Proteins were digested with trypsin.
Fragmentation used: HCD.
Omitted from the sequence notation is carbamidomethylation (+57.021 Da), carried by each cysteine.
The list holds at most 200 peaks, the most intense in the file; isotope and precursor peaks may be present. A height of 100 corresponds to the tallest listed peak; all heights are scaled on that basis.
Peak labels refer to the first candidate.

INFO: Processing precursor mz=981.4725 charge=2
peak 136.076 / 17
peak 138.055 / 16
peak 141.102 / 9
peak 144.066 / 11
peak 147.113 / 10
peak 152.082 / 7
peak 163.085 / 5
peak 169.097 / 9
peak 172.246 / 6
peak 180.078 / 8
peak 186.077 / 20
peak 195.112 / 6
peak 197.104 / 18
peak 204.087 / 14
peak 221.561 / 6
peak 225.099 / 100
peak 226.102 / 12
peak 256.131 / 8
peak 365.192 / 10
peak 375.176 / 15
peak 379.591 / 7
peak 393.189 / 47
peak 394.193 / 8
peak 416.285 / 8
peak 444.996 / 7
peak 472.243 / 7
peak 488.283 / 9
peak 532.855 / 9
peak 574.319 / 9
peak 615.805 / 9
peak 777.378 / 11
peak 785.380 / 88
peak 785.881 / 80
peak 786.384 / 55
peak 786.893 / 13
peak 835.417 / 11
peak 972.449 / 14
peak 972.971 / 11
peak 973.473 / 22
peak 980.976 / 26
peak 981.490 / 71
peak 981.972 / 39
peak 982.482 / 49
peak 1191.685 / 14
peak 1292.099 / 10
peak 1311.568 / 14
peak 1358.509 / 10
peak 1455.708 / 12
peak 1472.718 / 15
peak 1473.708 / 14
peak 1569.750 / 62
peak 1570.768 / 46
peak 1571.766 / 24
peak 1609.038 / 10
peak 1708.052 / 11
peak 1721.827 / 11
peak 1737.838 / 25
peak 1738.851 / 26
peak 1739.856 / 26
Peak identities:
| m/z | ion |
|---|---|
| 147.11 | y1 +K |
| 488.28 | y4 +NNI |
| 1472.72 | y13 |
| 1569.75 | y14 +P |
| 785.38 | y14^2+ |
| 1737.84 | y16 +PA |
| 225.10 | b2 +HS |
| 393.19 | b4 +PA |
| 835.42 | b8 |
| 375.18 | b4-H2O |
| 197.10 | a2 |
| 365.19 | a4 |
| 972.97 | prec-NH3^2+ |
| 141.10 | int. PA-CO |
| 169.10 | int. PA |
| 195.11 | int. PP |
| 256.13 | int. SPA |
| 136.08 | Imm-Y |
| 226.10 | b2 13C |
| 394.19 | b4 13C |
| 785.88 | y14^2+ 13C |
| 786.38 | y14^2+ 13C2 |
| 786.89 | y14^2+ 13C3 |
| 973.47 | prec-NH3^2+ 13C |
| 1738.85 | y16 13C |
| 1739.86 | y16 13C2 |
Likeliest peptide: HSPAPPFTTSNSSYNNIK (good)
Chemical formula: C86H128N24O29; Precursor mass error: +1.3 ppm; Share of listed intensity explained: 57%; Bond coverage: 6 of 17; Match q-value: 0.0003; Neutral mass: 1960.930 Da; Order taken from the database: H1-S2, P3-A4, P6-T8, T9-Y14, N15-I17